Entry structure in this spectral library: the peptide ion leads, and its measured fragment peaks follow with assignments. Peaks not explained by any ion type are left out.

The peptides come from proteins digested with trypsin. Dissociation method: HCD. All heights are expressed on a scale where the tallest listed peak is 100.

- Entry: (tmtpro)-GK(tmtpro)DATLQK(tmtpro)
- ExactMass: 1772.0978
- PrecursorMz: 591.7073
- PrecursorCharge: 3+
Mass;INTENSITY %;label
451.320;100;y1
305.215;82;intact tag
455.287;78;b3++
864.548;61;y5
579.379;57;y2
692.464;44;y3
541.329;42;b5++
661.900;35;b7++
597.872;30;b6++
793.515;27;y4
490.805;22;b4++
562.352;21;y2-NH3
909.568;18;b3
362.236;17;b1
979.575;17;y6
Chance of being right: 0.99

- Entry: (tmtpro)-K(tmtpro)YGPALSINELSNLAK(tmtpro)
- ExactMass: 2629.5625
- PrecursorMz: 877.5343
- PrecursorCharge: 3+
Mass;INTENSITY %;label
451.320;100;y1
522.358;53;y2
663.409;38;b7++
841.492;35;b10++
836.517;34;y5
619.892;33;b6++
563.351;24;b5++
305.214;23;intact tag
776.970;23;b9++
635.442;22;y3
654.403;19;b7-H2O++
749.486;13;y4
737.519;13;b1
949.602;11;y6
719.952;11;b8++
710.947;10;b8-H2O++
1192.682;10;y8
898.035;9;b11++
479.305;9;b3++
871.851;7;p-NH3+++
932.549;6;b12-H2O++
989.562;6;b13-H2O++
1078.638;6;y7
900.576;6;b2
957.596;6;b3
169.097;6;int(PA)
1392.799;6;y10
941.548;5;b12++
1125.686;5;b5
Chance of being right: 0.90

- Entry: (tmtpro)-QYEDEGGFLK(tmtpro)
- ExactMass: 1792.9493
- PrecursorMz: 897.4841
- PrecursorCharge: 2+
Mass;INTENSITY %;label
451.320;100;y1
433.274;89;b1
840.407;69;b4
305.215;63;intact tag
1230.561;42;b8
825.516;40;y5
564.404;36;y2
954.559;34;y6
1083.493;31;b7
725.379;31;b3
969.451;30;b5
1343.648;28;b9
1361.690;26;y9
1202.566;23;a8
596.337;23;b2
1069.586;21;y7
768.494;20;y4
711.473;18;y3
568.342;14;a2
1198.629;13;y8
1026.471;13;b6
936.549;11;y6-H2O
888.478;9;p-H2O++
697.384;9;a3
941.453;8;a5
Chance of being right: 0.99